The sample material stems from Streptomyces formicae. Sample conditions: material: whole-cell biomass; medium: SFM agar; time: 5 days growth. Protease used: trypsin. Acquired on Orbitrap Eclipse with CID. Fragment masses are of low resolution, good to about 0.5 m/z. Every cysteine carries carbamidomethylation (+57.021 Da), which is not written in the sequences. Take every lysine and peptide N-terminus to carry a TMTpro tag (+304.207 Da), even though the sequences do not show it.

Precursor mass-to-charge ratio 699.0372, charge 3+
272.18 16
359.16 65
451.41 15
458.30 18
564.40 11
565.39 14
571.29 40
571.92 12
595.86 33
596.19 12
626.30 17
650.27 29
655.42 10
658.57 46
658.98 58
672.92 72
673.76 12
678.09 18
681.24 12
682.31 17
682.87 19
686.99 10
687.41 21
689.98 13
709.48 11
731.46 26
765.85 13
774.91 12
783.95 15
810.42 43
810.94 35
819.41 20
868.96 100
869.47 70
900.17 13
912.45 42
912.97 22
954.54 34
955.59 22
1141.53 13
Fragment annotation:
- y2 +PR, 272.18
- y3 +S, 359.16
- y4 +V, 458.30
- y7 +DSA, 731.46
- y11, 1141.53
- y11++, 571.29
- b4, 709.48
- b5 +T, 810.42
- b7 +GS, 954.54
- b10++ +PEA, 626.30
- b11++ +L, 682.87
- b13++ +DS, 783.95
- b14++ +A, 819.41
- b15++ +V, 868.96
- b16++ +S, 912.45
- b7 iso1, 955.59
Candidate sequences:
#1 ALGYTGSPEALDSAVSPR (confidence 90%)
Formula: C85[13C]7H148N22[15N]2O31
Theoretical neutral mass: 2094.0918 Da
Precursor error: -1.0 ppm
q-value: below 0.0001
Source protein: DNA integrity scanning protein DisA (disA, A0A291QDF0)